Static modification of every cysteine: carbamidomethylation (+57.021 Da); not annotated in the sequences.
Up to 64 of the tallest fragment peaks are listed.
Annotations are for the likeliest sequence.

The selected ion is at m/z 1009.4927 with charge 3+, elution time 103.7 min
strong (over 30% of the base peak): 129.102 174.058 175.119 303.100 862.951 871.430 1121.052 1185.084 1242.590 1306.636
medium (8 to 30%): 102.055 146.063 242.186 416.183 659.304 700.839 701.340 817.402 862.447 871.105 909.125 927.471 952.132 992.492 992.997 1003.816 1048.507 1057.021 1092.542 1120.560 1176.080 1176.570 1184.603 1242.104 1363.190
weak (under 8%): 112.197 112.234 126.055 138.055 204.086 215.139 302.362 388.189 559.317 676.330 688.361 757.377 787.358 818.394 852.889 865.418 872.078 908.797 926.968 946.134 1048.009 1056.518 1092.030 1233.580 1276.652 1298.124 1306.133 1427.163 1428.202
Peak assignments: 102.055 (E immonium); 146.063 (a1); 174.058 (b1); 175.119 (y1); 303.100 (b2); 388.189 (a3); 416.183 (b3); 559.317 (y5); 659.304 (b5); 688.361 (y6); 787.358 (b6); 817.402 (y7); 818.394 (y7+i); 871.105 (y23^3); 908.797 (y24^3); 926.968 (y16^2); 927.471 (y16^2+i); 992.492 (y17^2); 992.997 (y17^2+i); 1003.816 (precursor-17^3); 1048.009 (b18^2); 1048.507 (b18^2+i); 1056.518 (y18^2); 1092.030 (y19^2); 1120.560 (y20^2); 1121.052 (y20^2+i); 1176.080 (y21-17^2); 1176.570 (y21-17^2+i); 1184.603 (y21^2); 1233.580 (y22-17^2); 1242.104 (y22^2); 1306.133 (y23^2)
Likeliest peptide: [+42.0106]-MEIKDQGAQMEPLLPTRNDEEAVVDR [very high, 99%]
Mods: acetylation on the N-terminus; Molecular formula: C126H208N36O46S2; Calculated mass: 3025.4485 Da; Share of listed intensity explained: 48%; Bond coverage: 15 of 25; Residues whose order the peaks leave open: E11-N18, A22-D25

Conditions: The study's record names Mus musculus and Rattus norvegicus. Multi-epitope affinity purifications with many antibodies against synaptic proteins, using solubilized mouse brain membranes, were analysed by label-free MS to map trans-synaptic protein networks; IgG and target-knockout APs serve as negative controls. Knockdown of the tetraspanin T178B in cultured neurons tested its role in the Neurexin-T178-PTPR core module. Sample conditions: material: brain membrane fraction; treatment: none (input membranes); method: Q Exactive HF-X, HCD top25. Proteins were subjected to digestion with trypsin. Spectra were acquired by HCD fragmentation.